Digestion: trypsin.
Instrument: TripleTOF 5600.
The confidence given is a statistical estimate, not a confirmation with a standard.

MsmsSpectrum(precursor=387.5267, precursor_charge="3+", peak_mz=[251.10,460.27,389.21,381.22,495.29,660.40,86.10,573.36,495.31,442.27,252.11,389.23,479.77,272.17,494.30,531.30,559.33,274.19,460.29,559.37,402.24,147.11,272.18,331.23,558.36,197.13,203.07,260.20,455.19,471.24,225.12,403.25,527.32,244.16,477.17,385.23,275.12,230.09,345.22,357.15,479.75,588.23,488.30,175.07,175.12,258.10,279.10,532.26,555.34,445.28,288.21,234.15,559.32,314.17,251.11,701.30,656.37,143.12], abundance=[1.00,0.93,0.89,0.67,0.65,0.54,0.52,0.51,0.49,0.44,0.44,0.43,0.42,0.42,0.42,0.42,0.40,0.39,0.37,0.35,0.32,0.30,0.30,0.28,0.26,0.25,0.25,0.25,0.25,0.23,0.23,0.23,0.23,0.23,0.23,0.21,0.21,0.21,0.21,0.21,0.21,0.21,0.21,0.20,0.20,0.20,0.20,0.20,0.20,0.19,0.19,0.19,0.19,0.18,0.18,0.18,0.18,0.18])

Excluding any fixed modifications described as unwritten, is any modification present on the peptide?
Yes. Present: carbamidomethylation on C4.

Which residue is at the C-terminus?
That is lysine (K).

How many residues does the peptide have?
10 residues long.

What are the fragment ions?
147.11: y1 | 260.20: y2 | 331.23: y3 | 460.27: y4 | 573.36: y5 | 479.75: y8 2+ | 203.07: b2 | 701.30: b6 | 442.27: y4-H2O | 555.34: y5-H2O | 471.24: y8-NH3 2+ | 175.07: a2 | 314.17: LEA internal | 86.10: Imm-L/I

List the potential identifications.
DSPC[Carbamidomethyl]QLEALK
Assignment confidence: 95%